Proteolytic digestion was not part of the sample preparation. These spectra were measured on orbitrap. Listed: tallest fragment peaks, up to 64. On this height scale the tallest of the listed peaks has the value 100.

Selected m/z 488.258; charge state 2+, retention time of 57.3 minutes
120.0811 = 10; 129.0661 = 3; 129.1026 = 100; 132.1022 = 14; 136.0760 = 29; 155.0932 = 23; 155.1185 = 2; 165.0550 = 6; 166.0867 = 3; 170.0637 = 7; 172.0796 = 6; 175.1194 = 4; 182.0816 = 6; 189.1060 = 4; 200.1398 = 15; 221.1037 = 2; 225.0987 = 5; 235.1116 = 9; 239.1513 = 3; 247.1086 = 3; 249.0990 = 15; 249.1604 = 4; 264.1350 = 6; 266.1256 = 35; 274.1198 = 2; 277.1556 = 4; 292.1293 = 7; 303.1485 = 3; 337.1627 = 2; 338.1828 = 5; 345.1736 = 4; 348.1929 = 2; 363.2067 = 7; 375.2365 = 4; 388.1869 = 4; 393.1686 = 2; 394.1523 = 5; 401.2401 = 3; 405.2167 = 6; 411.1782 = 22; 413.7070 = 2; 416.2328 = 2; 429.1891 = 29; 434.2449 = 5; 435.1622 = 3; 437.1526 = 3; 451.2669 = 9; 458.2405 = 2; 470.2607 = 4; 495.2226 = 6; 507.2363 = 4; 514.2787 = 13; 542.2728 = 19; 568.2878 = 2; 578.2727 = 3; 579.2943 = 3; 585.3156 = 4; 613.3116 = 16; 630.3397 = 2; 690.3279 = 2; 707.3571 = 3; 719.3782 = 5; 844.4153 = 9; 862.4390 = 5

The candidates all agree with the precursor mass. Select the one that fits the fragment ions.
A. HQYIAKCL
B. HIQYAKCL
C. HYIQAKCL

HQYIAKCL, choice A. Ion types: b and y; matched: 9 for A, 7 for B and 7 for C.

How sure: 99%
Explained peaks: b(2) (266.1256); b(3) (429.1891); Imm-Y (136.0760); b(3)-H2O (411.1782); b(4) (542.2728); b(5) (613.3116); b(2)-NH3 (249.0990); y(1) (132.1022); a(4) (514.2787); b(7) (844.4153); y(2) (235.1116); y(3) (363.2067); internal QYI (405.2167); y(4) (434.2449); a(5) (585.3156); internal AKC (303.1485); b(7)-H2O^2 (413.7070); y(4)-H2O (416.2328); internal YIA (348.1929)